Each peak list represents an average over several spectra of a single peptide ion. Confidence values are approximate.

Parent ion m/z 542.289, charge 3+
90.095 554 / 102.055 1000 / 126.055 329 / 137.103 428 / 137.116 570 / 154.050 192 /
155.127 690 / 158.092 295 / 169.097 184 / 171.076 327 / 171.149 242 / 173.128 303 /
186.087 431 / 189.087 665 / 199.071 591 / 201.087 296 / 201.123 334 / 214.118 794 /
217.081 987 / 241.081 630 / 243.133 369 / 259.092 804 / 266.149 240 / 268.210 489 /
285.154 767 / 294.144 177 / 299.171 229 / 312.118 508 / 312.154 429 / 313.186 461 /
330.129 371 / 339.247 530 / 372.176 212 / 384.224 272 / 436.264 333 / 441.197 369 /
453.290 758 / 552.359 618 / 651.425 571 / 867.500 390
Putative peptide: ESIEEAVSEVVNALK(+8)
Conf.: almost certain, 99%
Mods: a heavy SILAC label on K15
Monoisotopic mass: 1623.8447 Da
Matched intensity: 86%
Protein: Energy-dependent translational throttle protein EttA (ettA, P0A9W3)
Residues: 88-102
Protein's organism: Escherichia coli
Stretches of unproven order: E1-S2, I3-V7, S8-E9
Assigned peaks: 155.127 [y1], 268.210 [y2], 339.247 [y3], 453.290 [y4], 552.359 [y5], 651.425 [y6], 867.500 [y8], 217.081 [b2], 137.116 [y1-H2O], 436.264 [y4-NH3], 199.071 [b2-H2O], 312.154 [b3-H2O], 441.197 [b4-H2O], 102.055 [a1], 189.087 [a2], 158.092 [int(NA-CO)], 173.128 [int(SI-CO)], 186.087 [int(NA)], 201.087 [int(EA)], 201.123 [int(SI)], 214.118 [int(VN)], 241.081 [int(EE-H2O)], 243.133 [int(IE)], 259.092 [int(EE)], 285.154 [int(VNA)], 299.171 [int(NAL)], 312.118 [int(EEA-H2O)], 313.186 [int(VVN)], 330.129 [int(EEA)], 372.176 [int(IEE)], 384.224 [int(VVNA)]

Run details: This one is from Escherichia coli. Note that fragmentation was by HCD.